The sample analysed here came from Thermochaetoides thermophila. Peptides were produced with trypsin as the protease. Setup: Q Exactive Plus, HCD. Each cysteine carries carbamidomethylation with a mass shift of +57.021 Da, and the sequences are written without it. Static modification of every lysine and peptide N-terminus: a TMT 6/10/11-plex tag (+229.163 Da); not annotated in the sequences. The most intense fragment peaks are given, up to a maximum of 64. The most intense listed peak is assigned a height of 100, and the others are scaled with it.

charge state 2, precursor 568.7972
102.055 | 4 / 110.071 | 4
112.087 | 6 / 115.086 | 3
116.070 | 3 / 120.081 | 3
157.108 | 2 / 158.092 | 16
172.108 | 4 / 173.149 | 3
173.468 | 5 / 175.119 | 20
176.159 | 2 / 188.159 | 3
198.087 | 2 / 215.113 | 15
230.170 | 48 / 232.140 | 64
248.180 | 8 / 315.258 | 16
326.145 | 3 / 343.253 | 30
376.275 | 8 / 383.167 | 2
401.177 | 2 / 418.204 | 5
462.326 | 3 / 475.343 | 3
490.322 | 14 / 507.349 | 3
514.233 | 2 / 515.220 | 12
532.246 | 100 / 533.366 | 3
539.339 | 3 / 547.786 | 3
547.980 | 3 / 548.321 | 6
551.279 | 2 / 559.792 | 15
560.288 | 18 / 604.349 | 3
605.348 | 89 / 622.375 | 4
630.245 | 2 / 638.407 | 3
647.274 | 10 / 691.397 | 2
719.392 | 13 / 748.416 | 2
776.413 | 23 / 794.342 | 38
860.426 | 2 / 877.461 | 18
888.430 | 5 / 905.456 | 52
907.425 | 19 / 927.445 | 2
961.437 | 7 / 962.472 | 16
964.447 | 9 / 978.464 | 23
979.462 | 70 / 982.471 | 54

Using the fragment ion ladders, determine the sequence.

The precursor ion at m/z 568.7972 carries charge 2+, so its neutral mass is 1135.580 Da.

y-ion series, C-terminus onward, starting at 19.018 (water plus a proton):
y1 175.119: +156.101 = R
y2 232.140: +57.021 = G
y? 418.204: +186.064 = a gap (could be W, or A + D, or E + G, in either order)
y? 532.246: +114.042 = N
y? 647.274: +115.028 = D
y? 794.342: +147.068 = F
Interval from the last y ion to the full peptide (MH+): 342.25 = L/I with the terminal +229.16

b ions, from the N-terminus, starting at a proton (1.007):
b1 343.253: +342.246 = L/I with the terminal +229.16
b2 490.322: +147.069 = F
b3 605.348: +115.026 = D
b4 719.392: +114.044 = N
b5 776.413: +57.021 = G
b6 905.456: +129.043 = E
b7 962.472: +57.016 = G
From the last b ion to the whole peptide (MH+, less water): 156.10 = R

The matched peptide reads LFDNGEGR and has a calculated mass of 1135.582 Da. These steps cannot tell L from I.

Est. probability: 0.99
Ions assigned: 175.119 [y1+], 232.140 [y2+], 418.204 [y4+], 532.246 [y5+], 647.274 [y6+], 794.342 [y7+], 343.253 [b1+], 490.322 [b2+], 605.348 [b3+], 719.392 [b4+], 776.413 [b5+], 905.456 [b6+], 962.472 [b7+], 157.108 [y1-H2O+], 158.092 [y1-NH3+], 215.113 [y2-NH3+], 401.177 [y4-NH3+], 514.233 [y5-H2O+], 515.220 [y5-NH3+], 630.245 [y6-NH3+], 888.430 [b6-NH3+], 315.258 [a1+], 462.326 [a2+], 691.397 [a4+], 748.416 [a5+], 877.461 [a6+], 559.792 [prec-H2O++], 560.288 [prec-NH3++], 102.055 [E immonium], 112.087 [R-NH3 immonium], 120.081 [F immonium], 230.170 [tag ion]